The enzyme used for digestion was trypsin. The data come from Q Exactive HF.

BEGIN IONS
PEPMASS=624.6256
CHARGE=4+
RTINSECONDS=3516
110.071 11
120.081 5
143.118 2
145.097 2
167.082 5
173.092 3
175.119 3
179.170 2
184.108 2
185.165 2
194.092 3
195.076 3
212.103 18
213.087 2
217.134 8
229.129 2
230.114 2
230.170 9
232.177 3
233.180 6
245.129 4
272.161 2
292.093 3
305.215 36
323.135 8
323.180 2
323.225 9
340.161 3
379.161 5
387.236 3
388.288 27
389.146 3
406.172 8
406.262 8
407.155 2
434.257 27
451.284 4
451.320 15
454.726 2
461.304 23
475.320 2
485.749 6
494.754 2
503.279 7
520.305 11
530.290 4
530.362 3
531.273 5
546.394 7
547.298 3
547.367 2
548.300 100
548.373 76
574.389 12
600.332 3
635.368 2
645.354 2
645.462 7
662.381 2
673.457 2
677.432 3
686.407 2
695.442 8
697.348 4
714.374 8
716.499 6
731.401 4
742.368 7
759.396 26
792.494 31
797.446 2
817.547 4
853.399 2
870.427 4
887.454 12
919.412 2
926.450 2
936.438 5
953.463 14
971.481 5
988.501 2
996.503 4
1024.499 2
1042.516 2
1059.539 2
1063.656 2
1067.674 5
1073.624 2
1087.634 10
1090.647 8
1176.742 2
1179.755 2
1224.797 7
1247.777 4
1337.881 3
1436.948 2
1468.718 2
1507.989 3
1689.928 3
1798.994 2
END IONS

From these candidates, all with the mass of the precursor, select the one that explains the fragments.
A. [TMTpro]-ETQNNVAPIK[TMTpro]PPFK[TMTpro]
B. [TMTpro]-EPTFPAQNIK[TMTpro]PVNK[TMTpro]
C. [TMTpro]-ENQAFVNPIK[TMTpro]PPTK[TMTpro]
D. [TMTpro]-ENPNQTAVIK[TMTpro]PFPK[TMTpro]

Option D, [TMTpro]-ENPNQTAVIK[TMTpro]PFPK[TMTpro]. b and y ions with a match: 6 for A, 2 for B, 3 for C and 15 for D.

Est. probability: 0.99
Peak annotations:
imm F	120.08
internal TA-CO	145.10
internal TA	173.09
internal NP-CO	184.11
internal NP	212.10
internal PF-CO	217.13
internal QT	230.11
internal PF	245.13
internal TAV	272.16
intact tag	305.22
internal PNQ	340.16
a1	406.26
b1	434.26
y1	451.32
a2	520.31
b2-H2O	530.29
y2-H2O	530.36
b2-NH3	531.27
internal IK[TMTpro]	546.39
b2	548.30
y2	548.37
b3	645.35
internal VIK[TMTpro]	645.46
y3-H2O	677.43
y3	695.44
internal AVIK[TMTpro]	716.50
a4	731.40
b4-NH3	742.37
b4	759.40
y4	792.49
b5-NH3	870.43
b5	887.45
b6-NH3	971.48
b6	988.50
b7-NH3	1042.52
b7	1059.54
y5	1224.80
y6	1337.88
y7	1436.95
y8	1507.99